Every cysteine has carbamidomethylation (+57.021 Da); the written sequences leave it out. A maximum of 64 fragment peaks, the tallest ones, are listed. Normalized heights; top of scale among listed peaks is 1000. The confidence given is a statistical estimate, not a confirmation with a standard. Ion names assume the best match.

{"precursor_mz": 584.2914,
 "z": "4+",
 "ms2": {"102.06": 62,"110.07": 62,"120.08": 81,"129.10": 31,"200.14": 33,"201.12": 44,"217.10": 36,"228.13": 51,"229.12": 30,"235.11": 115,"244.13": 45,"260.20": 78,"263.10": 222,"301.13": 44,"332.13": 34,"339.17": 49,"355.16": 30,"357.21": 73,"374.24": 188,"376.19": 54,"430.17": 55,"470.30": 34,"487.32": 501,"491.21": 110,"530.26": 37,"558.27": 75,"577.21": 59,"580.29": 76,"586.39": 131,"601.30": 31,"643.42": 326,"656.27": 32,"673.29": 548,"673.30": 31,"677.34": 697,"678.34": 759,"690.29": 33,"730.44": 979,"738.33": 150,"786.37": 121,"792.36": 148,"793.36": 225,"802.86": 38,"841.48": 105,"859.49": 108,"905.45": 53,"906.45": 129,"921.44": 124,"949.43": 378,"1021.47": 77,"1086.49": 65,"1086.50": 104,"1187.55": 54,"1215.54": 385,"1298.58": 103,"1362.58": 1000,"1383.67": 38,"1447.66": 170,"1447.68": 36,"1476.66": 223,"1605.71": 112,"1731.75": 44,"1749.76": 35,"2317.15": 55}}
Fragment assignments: 260.20 (y2+), 374.24 (y3+), 487.32 (y4+), 586.39 (y5+), 643.42 (y6+), 730.44 (y7+), 859.49 (y8+), 558.27 (b5+), 673.29 (b6+), 786.37 (b7+), 949.43 (b8+), 1086.50 (b9+), 1215.54 (b10+), 1362.58 (b11+), 738.33 (b12++), 802.86 (b13++), 129.10 (y1-H2O+), 357.21 (y3-NH3+), 470.30 (y4-NH3+), 841.48 (y8-H2O+), 656.27 (b6-NH3+), 1298.58 (b11-CH4SO+), 1731.75 (b15-NH3+), 921.44 (a8+), 1187.55 (a10+), 200.14 (int(IN-CO)), 201.12 (int(DL-CO)), 228.13 (int(IN)), 229.12 (int(DL)), 244.13 (int(SGV)), 301.13 (int(YH)), 430.17 (int(YHE)), 577.21 (int(YHEM(ox))), 102.06 (immonium E), 110.07 (immonium H)
Matches:
1. TREGNDLYHEM(ox)IESGVINLK 99%
Formula: C99H160N28O35S
Error: +1.9 ppm
Bond coverage: 14 of 19
Order taken from the database: T1-N5, L19-K20

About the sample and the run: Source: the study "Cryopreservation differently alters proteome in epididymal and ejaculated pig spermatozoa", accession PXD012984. Organism of origin: Sus scrofa domesticus. The study compares the proteome of fresh and frozen-thawed boar spermatozoa taken from the cauda epididymis and from the ejaculate of the same boars, which differ in how well they survive freezing. Four sperm sources (fresh and frozen-thawed, epididymal and ejaculated) were quantified by SWATH with three technical replicates each. Digestion of the proteins employed trypsin. Instrument | TripleTOF 5600.